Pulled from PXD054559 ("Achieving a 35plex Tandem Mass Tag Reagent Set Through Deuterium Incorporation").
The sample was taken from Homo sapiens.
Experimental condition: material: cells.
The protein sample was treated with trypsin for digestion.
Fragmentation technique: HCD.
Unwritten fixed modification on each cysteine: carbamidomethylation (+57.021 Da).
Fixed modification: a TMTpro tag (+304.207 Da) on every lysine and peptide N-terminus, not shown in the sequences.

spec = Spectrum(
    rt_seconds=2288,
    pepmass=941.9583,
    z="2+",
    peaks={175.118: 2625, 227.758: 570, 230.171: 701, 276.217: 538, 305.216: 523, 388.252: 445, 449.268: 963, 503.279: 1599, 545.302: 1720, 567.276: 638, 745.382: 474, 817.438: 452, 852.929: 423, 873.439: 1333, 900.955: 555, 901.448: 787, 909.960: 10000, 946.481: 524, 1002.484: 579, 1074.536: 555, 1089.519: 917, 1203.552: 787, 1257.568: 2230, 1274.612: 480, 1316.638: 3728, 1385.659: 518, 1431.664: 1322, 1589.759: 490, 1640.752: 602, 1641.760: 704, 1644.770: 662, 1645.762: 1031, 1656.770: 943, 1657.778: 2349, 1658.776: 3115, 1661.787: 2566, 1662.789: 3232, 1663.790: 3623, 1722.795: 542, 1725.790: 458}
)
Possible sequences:
1. M(ox)DLNSEQAEQLER (99%)
Modifications: oxidation on M1
Chemical formula: C70[13C]7H128N20[15N]2O30S
Monoisotopic mass: 1881.9063 Da
Explained intensity: 50%
Cleavages seen: 9 of 12
Source protein: Protein FAM98B (FAM98B, Q52LJ0)
Position in protein: 197-209
Species: Homo sapiens
Observed mass: 1881.902 Da
Residues the ladder does not order: A8-E9, Q10-E12
What each peak is: y1 (175.118), y4 (545.302), y6 (745.382), y7 (873.439), y8 (1002.484), y9 (1089.519), y10 (1203.552), y11 (1316.638), y12 (1431.664), b2 (567.276), b2-CH4SO (503.279), b5-CH4SO (817.438), b6-CH4SO (946.481), b7-CH4SO (1074.536), b9-CH4SO (1274.612), precursor-CH4SO++ (909.960), cleaved tag (305.216)